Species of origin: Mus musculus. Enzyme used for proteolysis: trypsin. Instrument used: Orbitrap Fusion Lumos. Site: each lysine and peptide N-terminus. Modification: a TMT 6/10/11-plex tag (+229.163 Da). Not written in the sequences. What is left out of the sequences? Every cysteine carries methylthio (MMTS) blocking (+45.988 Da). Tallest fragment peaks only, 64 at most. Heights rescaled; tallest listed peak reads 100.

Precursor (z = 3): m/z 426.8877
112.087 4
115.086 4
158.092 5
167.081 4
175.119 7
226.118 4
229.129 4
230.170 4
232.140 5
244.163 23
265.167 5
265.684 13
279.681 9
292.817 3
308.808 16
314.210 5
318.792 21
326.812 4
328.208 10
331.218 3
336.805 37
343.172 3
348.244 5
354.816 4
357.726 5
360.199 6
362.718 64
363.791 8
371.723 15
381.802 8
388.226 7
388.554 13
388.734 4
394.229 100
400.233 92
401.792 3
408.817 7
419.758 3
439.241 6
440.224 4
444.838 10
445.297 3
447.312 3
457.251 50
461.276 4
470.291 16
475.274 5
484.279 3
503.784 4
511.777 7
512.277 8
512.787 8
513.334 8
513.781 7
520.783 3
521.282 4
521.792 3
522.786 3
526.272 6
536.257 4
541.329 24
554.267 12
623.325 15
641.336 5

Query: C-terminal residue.
Arginine, symbol R.

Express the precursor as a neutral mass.
The calculation (m/z − 1.00728) × 3 returns 1277.641 Da.

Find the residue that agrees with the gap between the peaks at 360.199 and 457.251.
Gap: 97.052 | Match: proline (P) | Residue mass: 97.053

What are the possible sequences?
TRAPS(+79.97)PQGR
Match probability: 99%

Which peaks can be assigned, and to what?
R-NH3 immonium (112.09), y1-NH3 (158.09), y1 (175.12), internal PQ (226.12), y4++ (229.13), tag ion (230.17), y2 (232.14), b2++ (244.16), b3++ (279.68), b4++ (328.21), b1 (331.22), y3-NH3 (343.17), y3 (360.20), b5-H3PO4++ (362.72), prec-H3PO4+++ (394.23), y4-H2O (439.24), y4-NH3 (440.22), y4 (457.25), b2-NH3 (470.29), b7-H3PO4++ (475.27), b8-H3PO4++ (503.78), y5-H3PO4 (526.27), b3-NH3 (541.33), y6-H3PO4 (623.33)

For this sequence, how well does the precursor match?
The calculated m/z is 426.8888, so the error is -2.5 ppm.